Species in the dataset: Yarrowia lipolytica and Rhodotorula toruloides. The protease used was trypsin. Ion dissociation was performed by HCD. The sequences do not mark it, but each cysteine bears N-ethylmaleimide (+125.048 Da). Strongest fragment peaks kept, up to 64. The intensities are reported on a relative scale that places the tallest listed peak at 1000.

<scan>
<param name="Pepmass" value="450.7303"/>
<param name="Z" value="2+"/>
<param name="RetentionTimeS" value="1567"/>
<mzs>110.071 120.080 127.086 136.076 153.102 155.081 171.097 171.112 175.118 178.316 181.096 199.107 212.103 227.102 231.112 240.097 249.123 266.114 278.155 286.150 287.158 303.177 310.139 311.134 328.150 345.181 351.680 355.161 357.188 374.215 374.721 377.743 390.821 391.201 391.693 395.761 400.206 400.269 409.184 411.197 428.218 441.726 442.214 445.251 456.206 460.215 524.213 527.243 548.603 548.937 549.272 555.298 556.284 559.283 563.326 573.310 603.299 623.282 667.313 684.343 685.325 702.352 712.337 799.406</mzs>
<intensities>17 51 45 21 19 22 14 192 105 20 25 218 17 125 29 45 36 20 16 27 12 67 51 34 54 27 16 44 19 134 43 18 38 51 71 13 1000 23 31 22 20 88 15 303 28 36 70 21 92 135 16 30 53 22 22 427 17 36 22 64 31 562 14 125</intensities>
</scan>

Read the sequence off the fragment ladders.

The precursor sits at m/z 450.7303 with charge 2+, so the neutral mass is 899.446 Da.

We read the y series from the C-terminus, starting from water plus a proton (19.018):
y1 175.118: +156.100 = R
y2 303.177: +128.059 = Q
y3 374.215: +71.038 = A
y4 445.251: +71.036 = A
y5 573.310: +128.059 = Q
y6 702.352: +129.042 = E
y7 799.406: +97.054 = P
How far from the last y ion to MH+? 101.05 = T

The b-ion series, read from the N-terminus, with a start of 1.007 (one proton):
b2 199.107: +198.100 = perhaps P + T (order unknown)
b3 328.150: +129.043 = E
b4 456.206: +128.056 = Q
b5 527.243: +71.037 = A
From the last b ion up to MH+ less water: 355.20 = residues not identified by this step

Record: peptide TPEQAAQR, matched; mass 899.446 Da, calculated.

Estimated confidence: 0.99
Peak identities: y7(2+) at 400.206, y6 at 702.352, y5 at 573.310, y4 at 445.251, b2 at 199.107, a2 at 171.112, y3 at 374.215, PE internal at 227.102, y7 at 799.406, y1 at 175.118, parent-H2O(2+) at 441.726, y7-NH3(2+) at 391.693, y2 at 303.177, y6-H2O at 684.343, b3 at 328.150, y5-NH3 at 556.284, b3-H2O at 310.139, y7-H2O(2+) at 391.201, PEQ internal at 355.161, y6-NH3 at 685.325, b4 at 456.206, y2-NH3 at 286.150, b2-H2O at 181.096, b5 at 527.243, y3-NH3 at 357.188, y6(2+) at 351.680, parent-NH3(2+) at 442.214, y5(2+) at 287.158